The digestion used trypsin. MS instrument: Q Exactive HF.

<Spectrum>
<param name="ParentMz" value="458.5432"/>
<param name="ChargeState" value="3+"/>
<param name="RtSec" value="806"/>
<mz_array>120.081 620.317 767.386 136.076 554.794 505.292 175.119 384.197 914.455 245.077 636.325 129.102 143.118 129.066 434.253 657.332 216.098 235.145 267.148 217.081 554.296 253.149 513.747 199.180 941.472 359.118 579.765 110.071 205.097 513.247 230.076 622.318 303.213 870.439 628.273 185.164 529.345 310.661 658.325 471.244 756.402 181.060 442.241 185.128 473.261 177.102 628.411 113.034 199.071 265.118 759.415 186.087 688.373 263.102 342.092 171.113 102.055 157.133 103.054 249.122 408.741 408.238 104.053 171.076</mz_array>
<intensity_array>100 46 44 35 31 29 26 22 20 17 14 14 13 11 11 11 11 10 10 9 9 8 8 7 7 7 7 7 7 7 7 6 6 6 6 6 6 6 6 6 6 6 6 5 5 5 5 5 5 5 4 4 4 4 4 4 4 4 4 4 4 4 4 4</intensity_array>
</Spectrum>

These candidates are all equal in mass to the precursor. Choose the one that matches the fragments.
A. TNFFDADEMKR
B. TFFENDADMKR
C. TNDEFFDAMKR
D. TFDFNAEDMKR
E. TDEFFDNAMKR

C. In terms of matched b and y ions, the counts are 5 for A, 6 for B, 12 for C, 4 for D and 6 for E.

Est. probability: 99%
Peak identities:
imm. E: 102.06
imm. M: 104.05
imm. F: 120.08
y1: 175.12
b2-NH3: 199.07
b2: 216.10
internal DE-CO: 217.08
internal ND: 230.08
internal DE: 245.08
y4++: 253.15
internal FD: 263.10
y2: 303.21
y5++: 310.66
internal NDE: 359.12
y6++: 384.20
y3: 434.25
y4: 505.29
y8-H2O++: 513.25
y8-H2O++ isotope: 513.75
y9++: 579.77
y5: 620.32
y10-NH3++: 628.27
y6: 767.39
y7: 914.46